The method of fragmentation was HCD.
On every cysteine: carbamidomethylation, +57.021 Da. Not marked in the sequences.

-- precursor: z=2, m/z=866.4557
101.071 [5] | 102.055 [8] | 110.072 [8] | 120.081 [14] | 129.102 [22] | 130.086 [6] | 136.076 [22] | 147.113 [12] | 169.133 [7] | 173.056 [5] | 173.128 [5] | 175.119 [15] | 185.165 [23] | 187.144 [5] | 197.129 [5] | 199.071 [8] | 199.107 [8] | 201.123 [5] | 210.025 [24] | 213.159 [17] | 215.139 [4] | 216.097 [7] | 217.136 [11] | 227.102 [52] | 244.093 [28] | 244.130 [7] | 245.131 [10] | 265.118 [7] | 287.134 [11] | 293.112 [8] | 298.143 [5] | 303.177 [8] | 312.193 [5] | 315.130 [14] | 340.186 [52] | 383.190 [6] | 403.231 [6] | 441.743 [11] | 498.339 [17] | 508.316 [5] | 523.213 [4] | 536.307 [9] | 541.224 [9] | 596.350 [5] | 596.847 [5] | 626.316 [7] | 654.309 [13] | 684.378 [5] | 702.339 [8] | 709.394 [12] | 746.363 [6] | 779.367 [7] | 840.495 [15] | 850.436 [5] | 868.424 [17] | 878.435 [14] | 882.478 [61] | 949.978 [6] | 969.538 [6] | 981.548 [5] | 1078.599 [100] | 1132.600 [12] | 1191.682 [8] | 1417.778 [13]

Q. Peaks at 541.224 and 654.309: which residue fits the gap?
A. The gap is 113.085, which matches leucine or isoleucine (L/I), residue mass 113.084.

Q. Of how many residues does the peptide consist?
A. Number of residues: 19.

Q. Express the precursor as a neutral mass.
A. First m/z − 1.00728, then × 2: 1730.897 Da.

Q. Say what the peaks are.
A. imm(E) 102.055 | b2 173.056 | y1 175.119 | a3 216.097 | b3 244.093 | a4 287.134 | y3 303.177 | b4 315.130 | int(PEL) 340.186 | y10++ 441.743 | b6-H2O 523.213 | int(PELPV) 536.307 | b6 541.224 | y13++ 596.350 | y13++ 13C 596.847 | a7 626.316 | b7 654.309 | y8 684.378 | y15++ 709.394 | b9 850.436 | y10 882.478 | y11 981.548 | y12 1078.599 | y13 1191.682 | y15 1417.778

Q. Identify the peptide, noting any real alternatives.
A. N[+0.9840]GAAPELPVPTGGPAVGAR - 0.99

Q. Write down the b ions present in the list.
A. b2, b3, b4, b6, b7 and b9.

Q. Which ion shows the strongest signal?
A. Ion y12 is the peak at m/z 1078.599: the last 12 residues (PVPTGGPAVGAR), charge 1+.

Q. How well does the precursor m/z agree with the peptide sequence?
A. The theoretical value, m/z 866.4549, yields a relative error of +1.0 ppm.

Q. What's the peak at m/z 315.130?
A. Peak m/z 315.130 -> b4: the first 4 residues (NGAA), charge 1+.